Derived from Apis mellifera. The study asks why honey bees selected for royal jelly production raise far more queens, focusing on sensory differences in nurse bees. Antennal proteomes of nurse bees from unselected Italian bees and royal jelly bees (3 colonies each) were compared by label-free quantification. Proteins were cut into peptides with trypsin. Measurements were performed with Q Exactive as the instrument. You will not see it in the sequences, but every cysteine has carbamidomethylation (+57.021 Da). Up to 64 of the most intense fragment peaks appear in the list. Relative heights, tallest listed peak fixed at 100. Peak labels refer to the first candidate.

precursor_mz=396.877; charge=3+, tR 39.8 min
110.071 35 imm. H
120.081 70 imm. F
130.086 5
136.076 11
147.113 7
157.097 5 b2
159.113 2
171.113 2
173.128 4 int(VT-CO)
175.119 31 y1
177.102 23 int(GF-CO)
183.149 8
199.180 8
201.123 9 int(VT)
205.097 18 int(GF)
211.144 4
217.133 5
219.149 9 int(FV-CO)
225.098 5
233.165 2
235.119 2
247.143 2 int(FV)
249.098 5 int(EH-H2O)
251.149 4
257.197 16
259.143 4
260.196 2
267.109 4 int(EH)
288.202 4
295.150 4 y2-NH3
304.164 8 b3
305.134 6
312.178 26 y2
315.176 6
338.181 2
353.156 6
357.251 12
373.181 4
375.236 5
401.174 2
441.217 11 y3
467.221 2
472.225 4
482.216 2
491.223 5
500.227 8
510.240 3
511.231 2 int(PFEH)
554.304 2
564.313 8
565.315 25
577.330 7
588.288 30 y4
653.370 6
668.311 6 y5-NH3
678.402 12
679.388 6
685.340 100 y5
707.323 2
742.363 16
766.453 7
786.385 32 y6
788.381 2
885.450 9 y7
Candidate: VGFVTPFEHR
Match confidence: very high
Other possibilities: none
Calculated mass: 1187.6087 Da
Species: Apis mellifera
Measured neutral mass: 1187.609 Da